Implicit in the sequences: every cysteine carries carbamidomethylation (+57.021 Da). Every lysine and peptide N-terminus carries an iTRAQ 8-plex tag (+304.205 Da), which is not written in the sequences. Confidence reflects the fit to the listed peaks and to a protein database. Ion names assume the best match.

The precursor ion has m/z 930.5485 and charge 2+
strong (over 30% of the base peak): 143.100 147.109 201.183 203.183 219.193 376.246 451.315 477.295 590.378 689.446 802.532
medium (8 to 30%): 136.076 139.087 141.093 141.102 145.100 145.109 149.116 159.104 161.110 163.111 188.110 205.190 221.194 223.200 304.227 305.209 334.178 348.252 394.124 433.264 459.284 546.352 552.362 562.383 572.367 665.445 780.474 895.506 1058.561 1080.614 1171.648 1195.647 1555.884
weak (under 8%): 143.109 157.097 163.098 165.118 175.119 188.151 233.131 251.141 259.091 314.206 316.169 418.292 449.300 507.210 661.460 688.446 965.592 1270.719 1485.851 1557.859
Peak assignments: 451.315 y1, 552.362 y2, 665.445 y3, 780.474 y4, 895.506 y5, 1058.561 y6, 1171.648 y7, 1270.719 y8, 376.246 b1, 477.295 b2, 590.378 b3, 689.446 b4, 802.532 b5, 965.592 b6, 1080.614 b7, 1195.647 b8, 459.284 b2-H2O, 572.367 b3-H2O, 348.252 a1, 449.300 a2, 562.383 a3, 314.206 int(TLV), 394.124 int(YDD), 507.210 int(IYDD), 136.076 immonium Y, 305.209 whole tag
Putative peptide: ATLVIYDDLTK
Confidence: 0.99
Mods: only the fixed ones
Monoisotopic mass: 1859.0865 Da
Precursor mass error: -2.2 ppm
Intensity explained: 52%
Source protein: ATP synthase subunit alpha (atpA, B0JWV1)
Protein positions: 256-266
Organism: Microcystis aeruginosa
Measured neutral mass: 1859.082 Da
Order not shown by the fragments: none

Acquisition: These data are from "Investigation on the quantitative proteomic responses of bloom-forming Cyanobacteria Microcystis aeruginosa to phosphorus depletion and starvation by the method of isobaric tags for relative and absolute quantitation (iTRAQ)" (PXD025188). The biological source of the sample is Microcystis aeruginosa. The sample: strain: FACHB-905; material: cells; medium: BG-11 with varied phosphorus; time: 7 days; mixed conditions: phosphorus 5.4 mg/L (2 replicates), 0.054 mg/L (3 replicates), 0 mg/L (3 replicates); fraction: SCX fraction 5. Digestion was done with trypsin. MS/MS on Q Exactive HF, fragmentation by HCD.